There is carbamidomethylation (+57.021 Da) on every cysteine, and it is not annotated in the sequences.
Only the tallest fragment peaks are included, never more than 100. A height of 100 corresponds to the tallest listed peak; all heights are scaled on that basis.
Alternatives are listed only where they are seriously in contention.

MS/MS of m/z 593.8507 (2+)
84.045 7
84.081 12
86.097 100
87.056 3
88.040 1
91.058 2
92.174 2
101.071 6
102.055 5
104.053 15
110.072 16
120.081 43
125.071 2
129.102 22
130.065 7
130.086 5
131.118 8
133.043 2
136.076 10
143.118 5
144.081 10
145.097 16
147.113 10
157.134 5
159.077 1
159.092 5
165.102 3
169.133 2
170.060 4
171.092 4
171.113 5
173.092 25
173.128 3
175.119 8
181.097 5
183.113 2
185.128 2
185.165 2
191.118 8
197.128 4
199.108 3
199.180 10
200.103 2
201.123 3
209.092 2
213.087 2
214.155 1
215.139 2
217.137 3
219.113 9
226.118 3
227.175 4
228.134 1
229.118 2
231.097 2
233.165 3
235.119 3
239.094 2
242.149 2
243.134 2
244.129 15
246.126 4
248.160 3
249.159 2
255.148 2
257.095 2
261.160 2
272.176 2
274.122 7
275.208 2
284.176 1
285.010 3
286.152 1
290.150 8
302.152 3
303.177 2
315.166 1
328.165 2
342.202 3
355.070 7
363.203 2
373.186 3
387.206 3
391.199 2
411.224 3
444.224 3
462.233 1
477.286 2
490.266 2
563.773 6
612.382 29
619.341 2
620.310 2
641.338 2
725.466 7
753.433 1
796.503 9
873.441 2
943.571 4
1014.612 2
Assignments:
y1: 175.119
y2: 303.177
y5: 612.382
y6: 725.466
y7: 796.503
y8: 943.571
y9: 1014.612
b2: 173.092
b3: 244.129
b4: 391.199
b5: 462.233
y2-17: 286.152
b3-18: 226.118
b4-18: 373.186
b5-18: 444.224
b8-18: 753.433
a2: 145.097
a4: 363.203
AL-28 internal: 157.134
PV-28 internal: 169.133
AL internal: 185.128
AF-28 internal: 191.118
PV internal: 197.128
IQ-28 internal: 214.155
AF internal: 219.113
IQ internal: 242.149
AAF internal: 290.150
Imm-Q-17: 84.045
Imm-L/I: 86.097
Imm-Q: 101.071
Imm-F: 120.081
Ranking:
1) TAAFALPVIQR (confidence 99%)
Modified residues: none
Molecular formula: C55H91N15O14
Monoisotopic mass: 1185.6870 Da
Error: -0.1 ppm
Bonds covered: 7 of 10
Protein match: Helicase (DEAD/DEAH box helicase) (VSAL_I1312, B6EKB3)
Protein positions: 52-62
Protein's organism: Aliivibrio salmonicida
Order taken from the database: T1-A2, P7-I9

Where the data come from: In terms of species, the sample is from Aliivibrio salmonicida LFI1238. The proteins were cleaved with trypsin. These are HCD spectra acquired on Q Exactive.